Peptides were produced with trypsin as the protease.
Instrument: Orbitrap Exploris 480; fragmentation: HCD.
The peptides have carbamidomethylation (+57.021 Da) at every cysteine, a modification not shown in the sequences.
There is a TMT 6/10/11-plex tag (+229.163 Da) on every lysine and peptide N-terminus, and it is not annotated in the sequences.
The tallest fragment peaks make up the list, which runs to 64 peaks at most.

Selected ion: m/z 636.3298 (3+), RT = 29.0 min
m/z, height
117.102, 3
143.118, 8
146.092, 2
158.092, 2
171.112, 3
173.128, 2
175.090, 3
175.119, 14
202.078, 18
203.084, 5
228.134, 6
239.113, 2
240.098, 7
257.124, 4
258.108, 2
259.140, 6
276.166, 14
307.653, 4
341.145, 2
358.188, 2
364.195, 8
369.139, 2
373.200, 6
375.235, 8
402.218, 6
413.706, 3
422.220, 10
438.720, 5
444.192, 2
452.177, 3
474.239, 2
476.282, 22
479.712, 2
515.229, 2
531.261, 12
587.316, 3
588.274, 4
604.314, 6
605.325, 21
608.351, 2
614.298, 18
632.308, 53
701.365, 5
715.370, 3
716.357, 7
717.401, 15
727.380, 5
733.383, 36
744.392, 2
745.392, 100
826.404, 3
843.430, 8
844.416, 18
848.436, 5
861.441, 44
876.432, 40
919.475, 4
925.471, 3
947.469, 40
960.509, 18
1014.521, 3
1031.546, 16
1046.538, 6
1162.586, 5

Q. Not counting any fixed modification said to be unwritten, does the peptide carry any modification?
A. Modifications to report: none.

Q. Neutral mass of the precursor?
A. 1905.968 Da = 3 × (m/z − 1.00728).

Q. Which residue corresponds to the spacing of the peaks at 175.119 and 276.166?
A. The difference is 101.047, which corresponds to threonine (T), residue mass 101.048.

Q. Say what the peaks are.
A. y1 = 175.12, y2 = 276.17, y3 = 375.24, y4 = 476.28, y5 = 605.33, y6 = 733.38, y7 = 861.44, y8 = 960.51, y9 = 1031.55, y10 = 1162.59, b2 = 402.22, b3 = 531.26, b4 = 632.31, b5 = 745.39, b6 = 876.43, b7 = 947.47, b8 = 1046.54, y1-NH3 = 158.09, y2-NH3 = 259.14, y5-H2O = 587.32, y6-H2O = 715.37, y6-NH3 = 716.36, y6-H2O++ = 358.19, y7-H2O = 843.43, y7-NH3 = 844.42, y7-H2O++ = 422.22, y9-NH3 = 1014.52, b4-H2O = 614.30, b5-H2O = 727.38, a4 = 604.31, a5 = 717.40, a6 = 848.44, a7 = 919.48, int(AV-CO) = 143.12, int(AV) = 171.11, int(MA-CO) = 175.09, int(MA) = 203.08, int(VQ) = 228.13, int(QE-H2O) = 240.10, int(QQ) = 257.12, int(QE) = 258.11

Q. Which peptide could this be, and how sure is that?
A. GDETLMAVQQETVTR (confidence 99%)

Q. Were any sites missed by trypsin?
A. No, none.

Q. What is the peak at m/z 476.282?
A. The m/z 476.282 peak is y4, meaning the last 4 residues (TVTR), charge 1+.

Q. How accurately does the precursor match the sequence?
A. With a calculated m/z of 636.3296, the error comes to +0.4 ppm.